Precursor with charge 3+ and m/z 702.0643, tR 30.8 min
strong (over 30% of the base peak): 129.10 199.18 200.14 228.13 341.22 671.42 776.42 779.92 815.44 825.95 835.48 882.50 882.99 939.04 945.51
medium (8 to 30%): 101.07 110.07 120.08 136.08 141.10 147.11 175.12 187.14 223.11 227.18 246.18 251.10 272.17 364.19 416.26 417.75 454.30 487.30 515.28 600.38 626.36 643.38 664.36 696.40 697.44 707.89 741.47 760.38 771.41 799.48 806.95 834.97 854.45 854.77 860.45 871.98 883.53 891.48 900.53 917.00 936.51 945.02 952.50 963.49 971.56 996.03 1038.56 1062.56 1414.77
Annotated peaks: y(1) at 175.12 | y(4) at 416.26 | y(5) at 487.30 | y(6) at 600.38 | y(7) at 671.42 | y(8) at 799.48 | y(9) at 900.53 | y(10) at 971.56 | y(14) at 1414.77 | y(14) 2+ at 707.89 | y(15) 2+ at 776.42 | y(16) 2+ at 825.95 | y(17) 2+ at 882.50 | y(18) 2+ at 939.04 | y(18) 3+ at 626.36 | b(2) at 228.13 | b(3) at 341.22 | b(4) at 454.30 | a(2) at 200.14 | p-NH3 3+ at 696.40 | II-CO internal at 199.18 | II internal at 227.18 | Q immonium at 101.07 | H immonium at 110.07
Candidates, best first:
#1 NIILVHGEEKATQALAGALR	90%
Calculated mass: 2103.1800 Da | Error: -4.3 ppm | Bonds covered: 13 of 19 | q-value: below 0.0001 | Species: Akkermansia muciniphila | Precursor neutral mass: 2103.171 Da | Order not fixed by the main ion series: N1-I2, G7-K10, G17-L19

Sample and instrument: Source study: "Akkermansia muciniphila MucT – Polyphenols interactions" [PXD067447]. The sample comes from Akkermansia muciniphila ATCC BAA-835. Experimental condition: strain: MucT (ATCC BAA-835); material: cells; medium: basal medium; treatment: vehicle control; time: 12 h. Proteolysis was carried out with trypsin. MS2 spectra: HCD, acquired on Orbitrap Exploris 480.